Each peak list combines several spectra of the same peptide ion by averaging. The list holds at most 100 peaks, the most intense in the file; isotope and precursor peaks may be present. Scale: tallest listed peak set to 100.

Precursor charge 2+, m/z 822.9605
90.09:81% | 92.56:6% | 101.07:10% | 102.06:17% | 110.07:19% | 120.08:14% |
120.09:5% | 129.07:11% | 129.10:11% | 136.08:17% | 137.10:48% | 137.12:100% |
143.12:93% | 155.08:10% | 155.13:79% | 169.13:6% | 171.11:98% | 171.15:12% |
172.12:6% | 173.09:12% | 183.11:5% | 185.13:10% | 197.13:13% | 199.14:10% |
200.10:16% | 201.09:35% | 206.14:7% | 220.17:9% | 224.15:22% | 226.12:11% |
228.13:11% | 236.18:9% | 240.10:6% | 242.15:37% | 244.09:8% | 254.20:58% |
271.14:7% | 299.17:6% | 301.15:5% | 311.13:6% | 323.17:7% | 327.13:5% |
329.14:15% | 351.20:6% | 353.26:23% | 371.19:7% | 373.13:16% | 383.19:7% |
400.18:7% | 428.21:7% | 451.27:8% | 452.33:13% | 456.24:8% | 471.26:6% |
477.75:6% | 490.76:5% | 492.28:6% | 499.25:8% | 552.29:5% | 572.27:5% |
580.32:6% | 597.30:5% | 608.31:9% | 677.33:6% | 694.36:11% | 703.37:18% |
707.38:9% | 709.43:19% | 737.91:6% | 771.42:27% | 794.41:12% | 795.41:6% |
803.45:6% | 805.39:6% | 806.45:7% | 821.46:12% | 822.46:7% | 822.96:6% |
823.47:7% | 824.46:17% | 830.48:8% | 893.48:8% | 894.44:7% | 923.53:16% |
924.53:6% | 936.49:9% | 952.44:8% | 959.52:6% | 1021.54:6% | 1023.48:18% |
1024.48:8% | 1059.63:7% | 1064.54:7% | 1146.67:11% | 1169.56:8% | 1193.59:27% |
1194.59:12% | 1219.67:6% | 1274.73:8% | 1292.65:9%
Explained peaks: 155.13 [y1+], 254.20 [y2+], 353.26 [y3+], 452.33 [y4+], 709.43 [y7+], 923.53 [y9+], 1059.63 [y10+], 1146.67 [y11+], 1274.73 [y13+], 737.91 [y15++], 171.11 [b2+], 242.15 [b3+], 371.19 [b4+], 428.21 [b5+], 499.25 [b6+], 936.49 [b10+], 1064.54 [b12+], 1193.59 [b13+], 597.30 [b13++], 1292.65 [b14+], 137.12 [y1-H2O+], 236.18 [y2-H2O+], 806.45 [y8-H2O+], 803.45 [b9-H2O+], 143.12 [a2+], 471.26 [a6+], 822.96 [parent++], 101.07 [int(GA-CO)], 129.07 [int(GA)], 171.15 [int(VV-CO)], 173.09 [int(AE-CO)], 199.14 [int(VV)], 201.09 [int(AE)], 206.14 [int(SK[+8.0142]-H2O)], 224.15 [int(SK[+8.0142])], 244.09 [int(DGA)], 329.14 [int(AEGA)], 373.13 [int(DGAE)], 102.06 [Imm-E], 172.12 [b2+ 13C], 823.47 [parent++ 13C], 924.53 [y9+ 13C], 1194.59 [b13+ 13C]
Call: AVAEGASK[+8.0142]VDGAEVVVK[+8.0142], 99%
Modifications: a heavy SILAC label on K8 and a heavy SILAC label on K17 | Elemental formula: C58[13C]12H121N15[15N]4O25 | Explained intensity: 59% | Backbone bonds with an ion: 13 of 16 | Source protein: NAD(P)H dehydrogenase (quinone) (wrbA, P0A8G6) | Position in protein: 21-37 | Order taken from the database: A1-V2, V9-D10, G11-A12

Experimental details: The biological source of the sample is Escherichia coli. The spectra were recorded with HCD fragmentation.